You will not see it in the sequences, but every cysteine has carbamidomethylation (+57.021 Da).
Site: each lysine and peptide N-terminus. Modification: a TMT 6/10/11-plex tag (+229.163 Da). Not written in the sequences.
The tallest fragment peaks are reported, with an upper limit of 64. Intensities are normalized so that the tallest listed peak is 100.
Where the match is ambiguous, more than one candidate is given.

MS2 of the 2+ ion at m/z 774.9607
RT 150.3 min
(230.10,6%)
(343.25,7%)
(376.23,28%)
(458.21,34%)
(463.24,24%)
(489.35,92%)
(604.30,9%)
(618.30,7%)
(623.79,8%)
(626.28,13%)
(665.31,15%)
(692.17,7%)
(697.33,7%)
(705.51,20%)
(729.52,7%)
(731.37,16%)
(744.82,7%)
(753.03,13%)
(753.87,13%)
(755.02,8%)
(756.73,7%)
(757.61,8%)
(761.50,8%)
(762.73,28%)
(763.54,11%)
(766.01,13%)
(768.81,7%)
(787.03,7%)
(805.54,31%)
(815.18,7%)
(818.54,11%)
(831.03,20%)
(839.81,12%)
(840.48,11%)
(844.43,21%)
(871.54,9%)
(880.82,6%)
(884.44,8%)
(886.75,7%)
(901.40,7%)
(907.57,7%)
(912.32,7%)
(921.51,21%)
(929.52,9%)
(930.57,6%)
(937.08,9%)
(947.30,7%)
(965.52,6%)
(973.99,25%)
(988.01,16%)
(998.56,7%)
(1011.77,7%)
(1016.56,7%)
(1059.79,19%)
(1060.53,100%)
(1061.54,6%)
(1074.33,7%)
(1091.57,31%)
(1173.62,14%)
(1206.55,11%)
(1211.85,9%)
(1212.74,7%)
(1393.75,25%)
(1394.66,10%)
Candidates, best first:
1. LDCLITDIK [0.99]
Mods: only the fixed ones
Molecular formula: C63[13C]8H123N13[15N]2O20S
Error: +4.5 ppm
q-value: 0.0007
Protein match: Epoxide hydrolase 4 (EPHX4, Q8IUS5)
Position in protein: 144-152
Taxon: Homo sapiens
Order not fixed by the main ion series: none
Ions assigned: 343.25 = b1 | 376.23 = y1 | 458.21 = b2 | 489.35 = y2 | 604.30 = y3 | 618.30 = b3 | 705.51 = y4 | 731.37 = b4 | 766.01 = prec-H2O²⁺ | 818.54 = y5 | 844.43 = b5 | 1060.53 = b7 | 1061.54 = b7 M+1 | 1091.57 = y7 | 1173.62 = b8 | 1206.55 = y8

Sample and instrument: Material from Homo sapiens was analysed. Digestion of the proteins employed trypsin. Spectra were acquired by CID fragmentation; the instrument was Orbitrap Fusion. Fragment masses are of low resolution, good to about 0.5 m/z.